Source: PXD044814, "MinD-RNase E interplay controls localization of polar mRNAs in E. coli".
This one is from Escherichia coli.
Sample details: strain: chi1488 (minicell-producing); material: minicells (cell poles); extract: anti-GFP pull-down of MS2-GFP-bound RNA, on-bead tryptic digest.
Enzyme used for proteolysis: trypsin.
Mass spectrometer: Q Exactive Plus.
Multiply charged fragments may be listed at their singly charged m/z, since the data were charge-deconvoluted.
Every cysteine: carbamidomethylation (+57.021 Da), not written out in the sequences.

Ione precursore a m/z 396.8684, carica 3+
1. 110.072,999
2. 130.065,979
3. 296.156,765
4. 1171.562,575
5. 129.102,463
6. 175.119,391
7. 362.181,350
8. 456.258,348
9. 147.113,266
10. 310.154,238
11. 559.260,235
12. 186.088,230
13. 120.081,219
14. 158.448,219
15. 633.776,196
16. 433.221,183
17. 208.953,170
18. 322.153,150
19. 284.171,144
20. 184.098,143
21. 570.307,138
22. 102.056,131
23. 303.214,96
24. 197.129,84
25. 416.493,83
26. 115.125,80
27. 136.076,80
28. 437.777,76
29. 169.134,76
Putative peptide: (pyro)-QLHAWNATHK
Probability: 99%
Could also be: -
Error: -0.2 ppm | Explained intensity: 40% | Backbone bonds with an ion: 6 of 9 | From protein: Methylglyoxal reductase DkgA (dkgA, Q8XBT6) | Taxon: Escherichia coli | Precursor neutral mass: 1187.583 Da
What each peak is:
110.072	H immonium
129.102	y(1)-H2O
147.113	y(1)
197.129	a(2)
284.171	y(2)
310.154	b(5)++
362.181	b(3)
433.221	b(4)
456.258	y(4)
570.307	y(5)